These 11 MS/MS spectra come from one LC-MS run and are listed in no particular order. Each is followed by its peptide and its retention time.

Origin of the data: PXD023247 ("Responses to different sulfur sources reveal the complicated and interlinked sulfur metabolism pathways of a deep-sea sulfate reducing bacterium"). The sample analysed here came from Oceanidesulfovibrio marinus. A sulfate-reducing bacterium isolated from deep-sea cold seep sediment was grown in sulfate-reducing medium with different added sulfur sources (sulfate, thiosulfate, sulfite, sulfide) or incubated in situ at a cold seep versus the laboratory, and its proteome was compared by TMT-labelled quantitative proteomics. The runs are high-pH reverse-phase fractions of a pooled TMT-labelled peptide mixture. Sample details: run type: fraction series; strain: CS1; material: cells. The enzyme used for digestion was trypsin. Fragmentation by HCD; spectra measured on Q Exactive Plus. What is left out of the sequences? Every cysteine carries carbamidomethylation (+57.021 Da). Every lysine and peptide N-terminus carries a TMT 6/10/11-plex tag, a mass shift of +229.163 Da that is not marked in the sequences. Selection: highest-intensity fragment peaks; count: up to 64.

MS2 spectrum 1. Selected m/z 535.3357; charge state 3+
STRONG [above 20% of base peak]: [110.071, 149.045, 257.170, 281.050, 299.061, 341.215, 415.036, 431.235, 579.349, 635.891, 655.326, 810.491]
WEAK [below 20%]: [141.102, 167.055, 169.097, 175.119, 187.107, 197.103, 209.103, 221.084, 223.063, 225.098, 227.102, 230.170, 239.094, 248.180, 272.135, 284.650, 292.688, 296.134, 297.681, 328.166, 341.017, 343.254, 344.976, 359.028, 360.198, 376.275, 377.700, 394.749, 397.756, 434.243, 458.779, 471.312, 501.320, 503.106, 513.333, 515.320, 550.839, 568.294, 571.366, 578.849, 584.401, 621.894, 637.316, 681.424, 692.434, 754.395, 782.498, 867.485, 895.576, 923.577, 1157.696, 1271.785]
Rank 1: IQLPEIPAHK, probability 99%
Fragment annotation: 110.071 (immonium H), 257.170 (y2²⁺), 341.215 (y4²⁺), 810.491 (b5), 681.424 (y4), 584.401 (b3), 376.275 (y1), 513.333 (y2), 471.312 (b2), 230.170 (whole tag), 923.577 (b6), 292.688 (y3²⁺), 397.756 (y5²⁺), 343.254 (b1), 895.576 (a6), 782.498 (a5)
Elution time: 40.1 minutes

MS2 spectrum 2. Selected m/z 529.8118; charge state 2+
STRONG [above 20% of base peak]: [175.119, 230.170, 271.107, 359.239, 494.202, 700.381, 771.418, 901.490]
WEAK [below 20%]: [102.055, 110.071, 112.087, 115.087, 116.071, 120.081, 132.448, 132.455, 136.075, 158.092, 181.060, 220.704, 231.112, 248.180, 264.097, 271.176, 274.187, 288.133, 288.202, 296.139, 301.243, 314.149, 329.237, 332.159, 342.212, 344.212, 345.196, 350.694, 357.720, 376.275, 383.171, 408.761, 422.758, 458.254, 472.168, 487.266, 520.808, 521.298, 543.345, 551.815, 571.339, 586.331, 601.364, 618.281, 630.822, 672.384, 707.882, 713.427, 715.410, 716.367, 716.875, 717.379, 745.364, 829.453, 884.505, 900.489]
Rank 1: NNIEALR, probability 99%
Fragment annotation: 175.119 (y1), 230.170 (whole tag), 771.418 (b5), 700.381 (b4), 359.239 (y3), 158.092 (y1-NH3), 521.298 (parent-NH3²⁺), 271.176 (y2-NH3), 458.254 (b2), 571.339 (b3), 884.505 (b6), 112.087 (immonium R-NH3), 520.808 (parent-H2O²⁺), 344.212 (b1), 715.410 (y6), 102.055 (immonium E), 288.202 (y2), 601.364 (y5), 342.212 (y3-NH3), 543.345 (a3), 672.384 (a4)
Elution time: 19.6 minutes

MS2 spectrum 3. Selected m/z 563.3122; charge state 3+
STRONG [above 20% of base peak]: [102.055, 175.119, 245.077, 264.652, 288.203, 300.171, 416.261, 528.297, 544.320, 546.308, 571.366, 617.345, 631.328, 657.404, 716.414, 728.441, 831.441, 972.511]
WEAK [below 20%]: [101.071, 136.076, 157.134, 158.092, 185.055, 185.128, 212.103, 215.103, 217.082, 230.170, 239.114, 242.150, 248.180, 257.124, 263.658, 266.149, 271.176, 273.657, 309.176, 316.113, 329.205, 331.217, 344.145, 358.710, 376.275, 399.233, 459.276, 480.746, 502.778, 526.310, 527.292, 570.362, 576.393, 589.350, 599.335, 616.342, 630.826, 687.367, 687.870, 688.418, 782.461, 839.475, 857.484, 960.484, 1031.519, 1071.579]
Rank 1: TQSAVDEALQQIR, probability 99%
Fragment annotation: 617.345 (b4), 544.320 (y4), 657.404 (y5), 245.077 (internal DE), 175.119 (y1), 546.308 (b3), 716.414 (b5), 728.441 (y6), 972.511 (y8), 831.441 (b6), 416.261 (y3), 528.297 (b3-H2O), 288.203 (y2), 102.055 (immonium E), 857.484 (y7), 215.103 (internal VD), 1031.519 (b8), 459.276 (b2), 960.484 (b7), 589.350 (a4), 316.113 (internal DEA), 527.292 (y4-NH3), 217.082 (internal DE-CO), 599.335 (b4-H2O), 230.170 (whole tag), 242.150 (internal LQ), 157.134 (internal AL-CO), 344.145 (internal VDE), 331.217 (b1), 526.310 (y4-H2O), 257.124 (internal QQ), 688.418 (a5), 158.092 (y1-NH3), 1071.579 (y9), 839.475 (y7-H2O), 399.233 (y3-NH3), 101.071 (immonium Q), 271.176 (y2-NH3), 185.128 (internal AL), 329.205 (y5²⁺)
Elution time: 36.7 minutes

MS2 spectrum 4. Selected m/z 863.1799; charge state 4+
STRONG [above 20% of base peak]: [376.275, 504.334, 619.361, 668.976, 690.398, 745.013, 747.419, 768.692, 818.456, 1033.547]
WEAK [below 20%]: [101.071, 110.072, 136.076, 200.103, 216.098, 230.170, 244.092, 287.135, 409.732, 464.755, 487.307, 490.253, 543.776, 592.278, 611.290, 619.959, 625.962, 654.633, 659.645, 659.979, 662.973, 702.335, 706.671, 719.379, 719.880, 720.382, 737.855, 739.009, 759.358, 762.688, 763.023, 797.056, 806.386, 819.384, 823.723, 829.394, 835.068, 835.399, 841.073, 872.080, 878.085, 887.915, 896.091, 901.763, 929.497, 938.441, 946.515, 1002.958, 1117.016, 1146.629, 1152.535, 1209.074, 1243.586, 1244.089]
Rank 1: MEPLRDDMWAYHTELDALSQAGADQK, probability 99%
Fragment annotation: 745.013 (b16³⁺), 747.419 (y5), 768.692 (b17³⁺), 504.334 (y2), 818.456 (y6), 376.275 (y1), 619.361 (y3), 1033.547 (y8), 668.976 (b14³⁺), 690.398 (y4), 543.776 (b7²⁺), 819.384 (b11²⁺), 806.386 (b18³⁺), 230.170 (whole tag), 835.399 (b19³⁺), 706.671 (b15³⁺), 110.072 (immonium H), 1117.016 (b16²⁺), 737.855 (b10²⁺), 216.098 (internal SQ), 887.915 (b12²⁺), 1152.535 (b17²⁺), 946.515 (y7), 487.307 (y2-NH3), 101.071 (immonium Q), 625.962 (b13³⁺), 490.253 (b2), 1002.958 (b14²⁺), 929.497 (y7-NH3), 1244.089 (b19-NH3²⁺), 878.085 (b20³⁺), 901.763 (b21³⁺), 592.278 (b12³⁺), 409.732 (y6²⁺), 702.335 (b9²⁺), 200.103 (internal QA), 287.135 (internal SQA), 464.755 (y7-H2O²⁺), 1146.629 (y9), 1209.074 (b18²⁺), 244.092 (internal DQ), 938.441 (b13²⁺), 1243.586 (b19-H2O²⁺), 136.076 (immonium Y)
Elution time: 46.9 minutes

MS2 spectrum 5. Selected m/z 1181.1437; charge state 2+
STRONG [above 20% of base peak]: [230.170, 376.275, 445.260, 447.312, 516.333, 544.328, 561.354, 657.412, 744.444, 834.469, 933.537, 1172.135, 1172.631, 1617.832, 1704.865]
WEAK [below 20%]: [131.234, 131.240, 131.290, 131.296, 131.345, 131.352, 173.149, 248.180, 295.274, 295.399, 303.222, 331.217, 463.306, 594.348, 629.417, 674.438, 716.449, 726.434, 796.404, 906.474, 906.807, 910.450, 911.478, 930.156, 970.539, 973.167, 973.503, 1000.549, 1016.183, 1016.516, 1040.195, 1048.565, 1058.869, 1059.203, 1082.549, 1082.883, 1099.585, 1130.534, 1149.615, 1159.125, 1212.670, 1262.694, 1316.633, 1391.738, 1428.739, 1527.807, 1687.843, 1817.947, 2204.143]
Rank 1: TNVISPEELTDVCLNAK, probability 99%
Fragment annotation: 657.412 (b4), 544.328 (b3), 744.444 (b5), 1172.631 (parent-NH3²⁺), 230.170 (whole tag), 376.275 (y1), 1617.832 (y12), 933.537 (y6), 445.260 (b2), 1704.865 (y13), 516.333 (a3), 447.312 (y2), 561.354 (y3), 834.469 (y5), 1172.135 (parent-H2O²⁺), 331.217 (b1), 1428.739 (b11), 1149.615 (y8), 674.438 (y4), 1099.585 (b8), 1817.947 (y14), 970.539 (b7), 1048.565 (y7), 629.417 (a4), 1262.694 (y9), 1212.670 (b9), 1527.807 (b12), 1391.738 (y10), 1687.843 (b13), 716.449 (a5), 726.434 (b5-H2O), 303.222 (a1), 1082.549 (b8-NH3)
Elution time: 47.3 minutes

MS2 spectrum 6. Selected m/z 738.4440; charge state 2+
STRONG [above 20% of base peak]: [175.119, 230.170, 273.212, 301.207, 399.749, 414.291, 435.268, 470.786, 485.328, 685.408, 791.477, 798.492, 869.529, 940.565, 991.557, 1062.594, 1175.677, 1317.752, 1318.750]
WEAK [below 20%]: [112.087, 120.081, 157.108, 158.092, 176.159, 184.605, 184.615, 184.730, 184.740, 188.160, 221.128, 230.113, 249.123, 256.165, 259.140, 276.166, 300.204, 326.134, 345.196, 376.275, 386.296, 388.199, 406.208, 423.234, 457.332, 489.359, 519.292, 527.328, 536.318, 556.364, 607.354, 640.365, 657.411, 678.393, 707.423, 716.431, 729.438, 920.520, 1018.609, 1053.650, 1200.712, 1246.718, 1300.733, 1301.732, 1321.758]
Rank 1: AIAAELAALFTR, probability 99%
Fragment annotation: 301.207 (b1), 230.170 (whole tag), 414.291 (b2), 1062.594 (y10), 175.119 (y1), 940.565 (b8), 685.408 (b5), 1175.677 (y11), 485.328 (b3), 991.557 (y9), 273.212 (a1), 869.529 (b7), 798.492 (b6), 791.477 (y7), 1053.650 (b9), 259.140 (y2-NH3), 386.296 (a2), 406.208 (y3-NH3), 556.364 (b4), 729.438 (parent-H2O²⁺), 678.393 (y6), 920.520 (y8), 120.081 (immonium F), 276.166 (y2), 423.234 (y3), 536.318 (y4), 158.092 (y1-NH3), 1200.712 (b10), 607.354 (y5), 249.123 (internal FT), 457.332 (a3), 112.087 (immonium R-NH3), 519.292 (y4-NH3), 256.165 (internal IAA), 157.108 (y1-H2O), 221.128 (internal FT-CO), 657.411 (a5)
Elution time: 57.2 minutes

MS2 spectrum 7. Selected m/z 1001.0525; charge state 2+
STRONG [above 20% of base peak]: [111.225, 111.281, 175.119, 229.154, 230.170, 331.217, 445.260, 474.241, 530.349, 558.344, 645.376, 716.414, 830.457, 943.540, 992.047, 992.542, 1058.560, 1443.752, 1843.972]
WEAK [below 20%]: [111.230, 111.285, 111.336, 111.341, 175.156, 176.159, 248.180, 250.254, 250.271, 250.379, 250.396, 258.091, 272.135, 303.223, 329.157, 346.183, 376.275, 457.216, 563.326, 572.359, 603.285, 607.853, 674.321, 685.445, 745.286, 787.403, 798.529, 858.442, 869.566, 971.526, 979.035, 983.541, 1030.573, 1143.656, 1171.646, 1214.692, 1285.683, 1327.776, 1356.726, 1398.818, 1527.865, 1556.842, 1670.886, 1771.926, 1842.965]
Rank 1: TNLSANLSLALAEQGNR, probability 99%
Fragment annotation: 992.542 (parent-NH3²⁺), 230.170 (whole tag), 474.241 (y4), 992.047 (parent-H2O²⁺), 558.344 (b3), 445.260 (b2), 175.119 (y1), 331.217 (b1), 1443.752 (y14), 645.376 (b4), 530.349 (a3), 1058.560 (y10), 830.457 (b6), 716.414 (b5), 943.540 (b7), 1214.692 (b10), 674.321 (y6), 1285.683 (y12), 1030.573 (b8), 1356.726 (y13), 858.442 (y8), 787.403 (y7), 346.183 (y3), 1171.646 (y11), 1670.886 (y16), 303.223 (a1), 971.526 (y9), 1527.865 (b13), 1327.776 (b11), 1398.818 (b12), 603.285 (y5), 457.216 (y4-NH3), 1143.656 (b9), 272.135 (y2-NH3), 1556.842 (y15), 329.157 (y3-NH3)
Elution time: 42.3 minutes

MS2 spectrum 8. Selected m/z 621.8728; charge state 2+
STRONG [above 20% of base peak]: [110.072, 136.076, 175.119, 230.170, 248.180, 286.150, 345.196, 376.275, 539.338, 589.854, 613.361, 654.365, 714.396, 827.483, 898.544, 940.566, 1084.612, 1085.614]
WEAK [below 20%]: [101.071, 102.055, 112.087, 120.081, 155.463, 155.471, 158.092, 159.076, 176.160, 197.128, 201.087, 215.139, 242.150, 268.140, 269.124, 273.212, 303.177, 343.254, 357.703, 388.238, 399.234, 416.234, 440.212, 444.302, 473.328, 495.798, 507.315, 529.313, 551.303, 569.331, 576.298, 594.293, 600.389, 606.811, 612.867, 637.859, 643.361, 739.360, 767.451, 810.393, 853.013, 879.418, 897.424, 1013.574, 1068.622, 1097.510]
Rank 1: DALNALIQR, probability 99%
Fragment annotation: 175.119 (y1), 230.170 (whole tag), 827.483 (b6), 345.196 (b1), 714.396 (b5), 286.150 (y2-NH3), 898.544 (y8), 940.566 (b7), 613.361 (parent-NH3²⁺), 643.361 (b4), 416.234 (b2), 158.092 (y1-NH3), 612.867 (parent-H2O²⁺), 529.313 (b3), 388.238 (a2), 303.177 (y2), 1068.622 (b8), 112.087 (immonium R-NH3), 399.234 (y3-NH3), 101.071 (immonium Q)
Elution time: 36.9 minutes

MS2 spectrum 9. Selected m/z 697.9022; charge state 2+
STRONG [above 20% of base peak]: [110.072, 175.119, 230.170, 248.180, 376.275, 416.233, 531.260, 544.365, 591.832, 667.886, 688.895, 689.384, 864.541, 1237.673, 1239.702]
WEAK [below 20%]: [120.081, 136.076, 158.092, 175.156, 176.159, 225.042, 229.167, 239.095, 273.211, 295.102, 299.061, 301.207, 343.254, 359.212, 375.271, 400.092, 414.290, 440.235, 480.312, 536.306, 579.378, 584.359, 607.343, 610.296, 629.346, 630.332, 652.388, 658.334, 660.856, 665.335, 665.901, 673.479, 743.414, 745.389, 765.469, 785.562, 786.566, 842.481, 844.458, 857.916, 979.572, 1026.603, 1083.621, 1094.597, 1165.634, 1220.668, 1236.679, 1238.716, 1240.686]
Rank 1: ADDVLVIAGHR, probability 99%
Fragment annotation: 230.170 (whole tag), 175.119 (y1), 531.260 (b3), 110.072 (immonium H), 689.384 (parent-NH3²⁺), 416.233 (b2), 864.541 (y8), 688.895 (parent-H2O²⁺), 842.481 (b6), 301.207 (b1), 743.414 (b5), 979.572 (y9), 630.332 (b4), 1026.603 (b8), 1094.597 (y10), 158.092 (y1-NH3), 1083.621 (b9), 440.235 (y4), 652.388 (y6), 273.211 (a1), 765.469 (y7)
Elution time: 30.7 minutes

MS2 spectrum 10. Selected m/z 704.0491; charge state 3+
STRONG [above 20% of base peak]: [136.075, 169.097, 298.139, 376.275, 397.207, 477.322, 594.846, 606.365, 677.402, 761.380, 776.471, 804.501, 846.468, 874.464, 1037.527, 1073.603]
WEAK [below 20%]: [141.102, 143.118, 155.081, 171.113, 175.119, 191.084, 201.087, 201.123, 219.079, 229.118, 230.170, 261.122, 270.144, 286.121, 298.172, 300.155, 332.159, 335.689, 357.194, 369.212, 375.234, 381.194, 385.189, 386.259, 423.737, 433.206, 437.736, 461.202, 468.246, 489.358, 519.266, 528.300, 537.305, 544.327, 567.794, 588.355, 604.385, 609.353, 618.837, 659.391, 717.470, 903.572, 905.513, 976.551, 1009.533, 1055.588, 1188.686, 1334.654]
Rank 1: GVGTCGIYPAEVAETK, probability 99%
Fragment annotation: 298.139 (internal PAE), 874.464 (b7), 677.402 (y4), 136.075 (immonium Y), 1037.527 (b8), 477.322 (y2), 376.275 (y1), 606.365 (y3), 761.380 (b6), 169.097 (internal PA), 1073.603 (y8), 776.471 (y5), 846.468 (a7), 397.207 (internal PAEV), 230.170 (whole tag), 141.102 (internal PA-CO), 461.202 (internal YPAE), 905.513 (y6), 537.305 (y8²⁺), 588.355 (y3-H2O), 1009.533 (a8), 659.391 (y4-H2O), 143.118 (internal GI-CO), 201.087 (internal AE), 468.246 (internal PAEVA), 976.551 (y7), 332.159 (internal YPA), 261.122 (internal YP), 544.327 (b4), 618.837 (y9²⁺), 1334.654 (b11), 386.259 (b2), 201.123 (internal EV-CO), 171.113 (internal GI), 528.300 (y8-H2O²⁺), 300.155 (internal AEV), 229.118 (internal EV), 1055.588 (y8-H2O)
Elution time: 37.2 minutes

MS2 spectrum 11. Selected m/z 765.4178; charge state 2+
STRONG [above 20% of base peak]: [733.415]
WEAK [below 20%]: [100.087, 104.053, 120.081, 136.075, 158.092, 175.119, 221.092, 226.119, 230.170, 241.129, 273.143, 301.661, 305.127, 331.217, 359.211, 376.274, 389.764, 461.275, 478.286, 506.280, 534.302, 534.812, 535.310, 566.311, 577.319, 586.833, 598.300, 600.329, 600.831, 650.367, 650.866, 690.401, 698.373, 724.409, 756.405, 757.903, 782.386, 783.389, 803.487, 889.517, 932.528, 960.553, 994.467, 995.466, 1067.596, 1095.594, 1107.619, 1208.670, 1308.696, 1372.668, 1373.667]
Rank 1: EFALLEYLM(+15.99)R, probability 99%
Fragment annotation: 733.415 (parent-CH4SO²⁺), 175.119 (y1), 230.170 (whole tag), 359.211 (b1), 136.075 (immonium Y), 932.528 (b6), 690.401 (b4), 534.302 (y4-CH4SO), 120.081 (immonium F), 577.319 (b3), 506.280 (b2), 803.487 (b5), 1095.594 (b7), 331.217 (a1), 1107.619 (y9-CH4SO), 1067.596 (a7), 598.300 (y4), 1208.670 (b8), 305.127 (y2-NH3), 478.286 (a2), 104.053 (immonium M), 158.092 (y1-NH3), 960.553 (y8-CH4SO), 889.517 (y7-CH4SO), 756.405 (parent-H2O²⁺)
Elution time: 56.3 minutes